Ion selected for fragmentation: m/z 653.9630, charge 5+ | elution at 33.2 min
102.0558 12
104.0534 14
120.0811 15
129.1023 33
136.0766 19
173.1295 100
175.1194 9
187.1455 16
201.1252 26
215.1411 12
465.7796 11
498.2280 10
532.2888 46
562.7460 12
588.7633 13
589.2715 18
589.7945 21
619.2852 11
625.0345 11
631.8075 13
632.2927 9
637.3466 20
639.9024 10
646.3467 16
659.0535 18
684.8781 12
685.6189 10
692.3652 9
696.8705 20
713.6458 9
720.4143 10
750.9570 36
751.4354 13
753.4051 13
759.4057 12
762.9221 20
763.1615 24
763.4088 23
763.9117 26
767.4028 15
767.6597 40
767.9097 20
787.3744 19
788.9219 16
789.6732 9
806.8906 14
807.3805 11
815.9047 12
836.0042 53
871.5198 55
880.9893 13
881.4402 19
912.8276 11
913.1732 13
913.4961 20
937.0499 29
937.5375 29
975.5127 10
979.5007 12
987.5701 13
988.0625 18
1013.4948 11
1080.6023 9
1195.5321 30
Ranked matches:
1) ITAELDKLTGFKGVTGEITIDPNTHNPQKK (prob. 0.90)
Modified residues: none; Molecular formula: C144H237N39O47; Theoretical neutral mass: 3264.7354 Da; Mass error: +13.2 ppm; Backbone bonds with an ion: 9 of 29; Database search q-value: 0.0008; From protein: Extracellular ligand-binding receptor (DEACI_0435, A0A8S0XAH4); Measured neutral mass: 3264.779 Da
Ions assigned: 751.4354 -> y6, 532.2888 -> y9 2+, 589.7945 -> y10 2+, 646.3467 -> y11 2+, 696.8705 -> y12 2+, 753.4051 -> y13 2+, 913.4961 -> y25 3+, 215.1411 -> b2, 880.9893 -> b17 2+, 937.5375 -> b18 2+, 988.0625 -> b19 2+, 767.4028 -> b22 3+, 129.1023 -> y1-H2O, 637.3466 -> y11-H2O 2+, 187.1455 -> a2, 102.0558 -> E immonium, 120.0811 -> F immonium

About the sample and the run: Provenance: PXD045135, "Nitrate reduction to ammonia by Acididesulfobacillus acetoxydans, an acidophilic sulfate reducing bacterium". Species sampled: Acididesulfobacillus acetoxydans. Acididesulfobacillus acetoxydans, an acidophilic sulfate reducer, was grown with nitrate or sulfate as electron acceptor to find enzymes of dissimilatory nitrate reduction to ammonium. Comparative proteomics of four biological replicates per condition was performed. Experimental condition: strain: DSM 29876; material: cells; medium: anoxic basal medium with glycerol and yeast extract; time: mid-exponential phase; treatment: sulfate as electron acceptor (20 mM sulfate). Protein digestion was performed with trypsin. Fragment spectra were generated by HCD and measured on Orbitrap Exploris 480.